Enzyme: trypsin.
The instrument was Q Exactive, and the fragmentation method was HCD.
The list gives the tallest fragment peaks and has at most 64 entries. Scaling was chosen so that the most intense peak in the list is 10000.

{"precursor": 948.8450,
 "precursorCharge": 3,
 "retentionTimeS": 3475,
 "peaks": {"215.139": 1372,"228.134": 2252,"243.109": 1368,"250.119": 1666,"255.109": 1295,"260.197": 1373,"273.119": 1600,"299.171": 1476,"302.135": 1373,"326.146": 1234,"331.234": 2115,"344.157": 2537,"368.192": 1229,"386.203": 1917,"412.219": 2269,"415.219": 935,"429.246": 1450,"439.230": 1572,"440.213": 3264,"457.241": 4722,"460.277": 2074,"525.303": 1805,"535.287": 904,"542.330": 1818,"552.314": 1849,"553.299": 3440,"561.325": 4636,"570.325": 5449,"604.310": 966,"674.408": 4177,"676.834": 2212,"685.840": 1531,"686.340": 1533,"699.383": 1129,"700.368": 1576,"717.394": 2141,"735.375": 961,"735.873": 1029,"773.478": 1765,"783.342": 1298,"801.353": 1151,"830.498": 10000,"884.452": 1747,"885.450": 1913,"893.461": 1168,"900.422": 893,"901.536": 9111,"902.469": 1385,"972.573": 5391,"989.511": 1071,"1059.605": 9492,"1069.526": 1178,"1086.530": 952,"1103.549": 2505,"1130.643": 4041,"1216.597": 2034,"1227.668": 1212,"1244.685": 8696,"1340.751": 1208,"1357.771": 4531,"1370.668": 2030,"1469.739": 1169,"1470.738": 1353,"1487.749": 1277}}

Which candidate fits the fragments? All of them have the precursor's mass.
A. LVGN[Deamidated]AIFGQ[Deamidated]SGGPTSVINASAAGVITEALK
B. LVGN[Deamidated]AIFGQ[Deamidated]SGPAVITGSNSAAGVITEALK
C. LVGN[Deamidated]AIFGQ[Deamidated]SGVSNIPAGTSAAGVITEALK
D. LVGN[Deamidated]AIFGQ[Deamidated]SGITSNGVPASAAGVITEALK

A
Number of matched b and y ions: 15 for A, 12 for B, 12 for C and 13 for D.

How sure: 85%
Assigned peaks:
| m/z | ion |
|---|---|
| 260.197 | y_2 |
| 331.234 | y_3 |
| 460.277 | y_4 |
| 561.325 | y_5 |
| 674.408 | y_6 |
| 773.478 | y_7 |
| 830.498 | y_8 |
| 901.536 | y_9 |
| 972.573 | y_10 |
| 1059.605 | y_11 |
| 1130.643 | y_12 |
| 1244.685 | y_13 |
| 1357.771 | y_14 |
| 902.469 | b_9 |
| 1487.749 | b_16 |
| 1227.668 | y_13-NH3 |
| 1340.751 | y_14-NH3 |
| 884.452 | b_9-H2O |
| 1370.668 | b_15-H2O |
| 1469.739 | b_16-H2O |
| 215.139 | internal IT |
| 228.134 | internal IN |
| 255.109 | internal NAS-H2O |
| 273.119 | internal NAS |
| 299.171 | internal INA |
| 302.135 | internal TEA |
| 344.157 | internal NASA |
| 386.203 | internal INAS |
| 415.219 | internal ITEA |
| 885.450 | b_9-H2O isotope |
| 1470.738 | b_16-H2O isotope |